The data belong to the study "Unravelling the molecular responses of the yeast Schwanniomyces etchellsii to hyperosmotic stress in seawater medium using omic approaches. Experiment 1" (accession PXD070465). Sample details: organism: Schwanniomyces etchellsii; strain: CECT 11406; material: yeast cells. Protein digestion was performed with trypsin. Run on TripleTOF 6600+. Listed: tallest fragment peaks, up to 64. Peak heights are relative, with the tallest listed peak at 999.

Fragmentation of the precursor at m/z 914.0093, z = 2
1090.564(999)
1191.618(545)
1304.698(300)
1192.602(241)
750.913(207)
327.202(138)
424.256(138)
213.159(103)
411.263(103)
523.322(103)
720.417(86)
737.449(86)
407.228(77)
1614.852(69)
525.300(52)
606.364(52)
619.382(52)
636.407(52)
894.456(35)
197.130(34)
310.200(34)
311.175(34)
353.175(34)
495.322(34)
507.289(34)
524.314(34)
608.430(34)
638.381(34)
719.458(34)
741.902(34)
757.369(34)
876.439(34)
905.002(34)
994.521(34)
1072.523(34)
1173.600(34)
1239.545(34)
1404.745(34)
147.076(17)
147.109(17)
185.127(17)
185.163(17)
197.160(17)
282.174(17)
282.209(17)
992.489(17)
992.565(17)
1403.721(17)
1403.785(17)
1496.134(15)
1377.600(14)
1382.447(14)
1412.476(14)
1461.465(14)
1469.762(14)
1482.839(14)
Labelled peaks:
m/z 894.456: y8
m/z 1090.564: y10
m/z 1191.618: y11
m/z 1304.698: y12
m/z 1403.785: y13
m/z 750.913: y14(2+)
m/z 1614.852: y15
m/z 213.159: b2
m/z 327.202: b3
m/z 424.256: b4
m/z 523.322: b5
m/z 636.407: b6
m/z 737.449: b7
m/z 876.439: y8-H2O
m/z 1173.600: y11-H2O
m/z 741.902: y14-H2O(2+)
m/z 407.228: b4-NH3
m/z 619.382: b6-NH3
m/z 719.458: b7-H2O
m/z 720.417: b7-NH3
m/z 185.163: a2
m/z 905.002: prec-H2O(2+)
m/z 197.130: int. PV
m/z 411.263: int. PVLT
Best match: VLNPVLTPVTSDTLTEK 90%
Chemical formula: C81H139N19O28 | Bonds covered: 7 of 16 | Precursor neutral mass: 1826.004 Da